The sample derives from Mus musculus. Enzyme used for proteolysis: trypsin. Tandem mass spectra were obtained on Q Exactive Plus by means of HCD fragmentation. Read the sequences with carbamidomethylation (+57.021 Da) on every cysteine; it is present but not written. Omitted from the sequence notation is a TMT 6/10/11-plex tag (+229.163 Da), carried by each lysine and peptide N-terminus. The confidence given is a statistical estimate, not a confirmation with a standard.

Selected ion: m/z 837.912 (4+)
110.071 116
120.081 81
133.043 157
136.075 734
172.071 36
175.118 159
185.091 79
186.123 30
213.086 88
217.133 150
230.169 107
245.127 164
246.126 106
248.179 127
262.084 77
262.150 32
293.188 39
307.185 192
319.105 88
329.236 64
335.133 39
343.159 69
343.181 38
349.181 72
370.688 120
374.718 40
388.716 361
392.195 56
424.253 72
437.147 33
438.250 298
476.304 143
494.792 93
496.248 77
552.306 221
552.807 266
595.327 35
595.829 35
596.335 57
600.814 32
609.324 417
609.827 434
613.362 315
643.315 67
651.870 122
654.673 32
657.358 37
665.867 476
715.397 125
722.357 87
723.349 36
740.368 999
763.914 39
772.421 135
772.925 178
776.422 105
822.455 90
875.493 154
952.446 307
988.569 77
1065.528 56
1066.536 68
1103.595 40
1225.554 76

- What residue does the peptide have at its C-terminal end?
  Arginine, written R.

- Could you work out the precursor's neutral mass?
  By the relation M = (m/z − 1.00728) × 4, M is 3347.619 Da.

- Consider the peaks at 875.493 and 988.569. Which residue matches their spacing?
  The residue matching the gap of 113.076 is leucine or isoleucine (L/I), residue mass 113.084.

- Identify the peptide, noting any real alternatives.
  VFHYVLDNLVNVM[Oxidation]NGYCLPDPFFSSR [0.99]

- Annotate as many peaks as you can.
  y1 (175.12) | y2 (262.15) | y3 (349.18) | y4 (496.25) | y5 (643.32) | y6 (740.37) | y6²⁺ (370.69) | y8 (952.45) | y9 (1065.53) | y10 (1225.55) | b1 (329.24) | b2 (476.30) | b3 (613.36) | b3²⁺ (307.19) | b4 (776.42) | b4²⁺ (388.72) | b5 (875.49) | b5²⁺ (438.25) | b6 (988.57) | b6²⁺ (494.79) | b7 (1103.60) | b7²⁺ (552.31) | b8²⁺ (609.32) | b9²⁺ (665.87) | b10²⁺ (715.40) | b11²⁺ (772.42) | y6-H2O (722.36) | b8-NH3²⁺ (600.81) | b9-NH3²⁺ (657.36) | b11-NH3²⁺ (763.91) | NG internal (172.07) | PD-CO internal (185.09) | PD internal (213.09) | PF-CO internal (217.13) | PF internal (245.13) | M[Oxidation]N internal (262.08) | M[Oxidation]NG internal (319.11) | NGY internal (335.13) | LDN internal (343.16) | PFF internal (392.20) | imm. H (110.07) | imm. F (120.08) | imm. C(cam) (133.04) | imm. Y (136.08) | whole tag (230.17) | b7²⁺ iso1 (552.81) | b8²⁺ iso1 (609.83) | b11²⁺ iso1 (772.93) | y9 iso1 (1066.54)

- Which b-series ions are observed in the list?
  b1, b2, b3, b4, b5, b6, b7, b8, b9, b10 and b11.

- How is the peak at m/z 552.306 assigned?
  m/z 552.306, ion b7²⁺, the first 7 residues (VFHYVLD), charge 2+.